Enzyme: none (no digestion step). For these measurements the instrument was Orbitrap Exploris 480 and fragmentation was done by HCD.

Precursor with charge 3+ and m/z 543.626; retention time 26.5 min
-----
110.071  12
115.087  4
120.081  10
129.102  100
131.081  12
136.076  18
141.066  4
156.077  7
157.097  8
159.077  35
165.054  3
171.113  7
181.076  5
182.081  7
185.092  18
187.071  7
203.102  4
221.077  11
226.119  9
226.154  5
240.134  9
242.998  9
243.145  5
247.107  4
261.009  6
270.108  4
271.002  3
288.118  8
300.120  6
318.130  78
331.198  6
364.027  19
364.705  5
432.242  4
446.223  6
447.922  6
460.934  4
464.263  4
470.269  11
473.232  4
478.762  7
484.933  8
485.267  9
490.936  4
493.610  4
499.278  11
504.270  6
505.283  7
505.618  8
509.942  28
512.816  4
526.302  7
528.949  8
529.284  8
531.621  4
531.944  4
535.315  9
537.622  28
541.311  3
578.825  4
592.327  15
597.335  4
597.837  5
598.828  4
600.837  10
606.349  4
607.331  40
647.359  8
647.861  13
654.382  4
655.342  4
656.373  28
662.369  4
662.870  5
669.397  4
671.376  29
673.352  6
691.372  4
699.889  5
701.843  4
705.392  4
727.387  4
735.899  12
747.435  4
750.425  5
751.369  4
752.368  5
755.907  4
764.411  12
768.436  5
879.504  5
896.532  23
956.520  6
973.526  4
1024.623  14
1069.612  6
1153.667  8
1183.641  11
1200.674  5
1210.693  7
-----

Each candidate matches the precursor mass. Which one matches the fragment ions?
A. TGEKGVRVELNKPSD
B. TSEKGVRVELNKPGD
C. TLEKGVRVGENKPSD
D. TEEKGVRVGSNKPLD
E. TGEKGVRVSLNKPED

Result: A, TGEKGVRVELNKPSD.

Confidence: almost certain
Fragment matches: y2 at 221.077; y3 at 318.130; y4 at 446.223; y6 at 673.352; y9++ at 529.284; y10++ at 578.825; y11++ at 607.331; y12++ at 671.376; y12+++ at 447.922; y13++ at 735.899; y13+++ at 490.936; y14++ at 764.411; y14+++ at 509.942; b2 at 159.077; b3 at 288.118; b5 at 473.232; b7++ at 364.705; b9 at 956.520; b9++ at 478.762; b10 at 1069.612; b11 at 1183.641; b11++ at 592.327; b12++ at 656.373; y3-H2O at 300.120; y6-H2O at 655.342; y12-H2O++ at 662.369; y12-NH3++ at 662.870; y13-NH3++ at 727.387; y14-NH3++ at 755.907; b2-H2O at 141.066; b3-H2O at 270.108; b10-H2O++ at 526.302; b12-H2O++ at 647.359; b12-NH3++ at 647.861; a2 at 131.081; parent-H2O+++ at 537.622; internal-GV-CO at 129.102; internal-GV at 157.097; internal-PS at 185.092; internal-GE at 187.071; internal-KP at 226.154; internal-NK at 243.145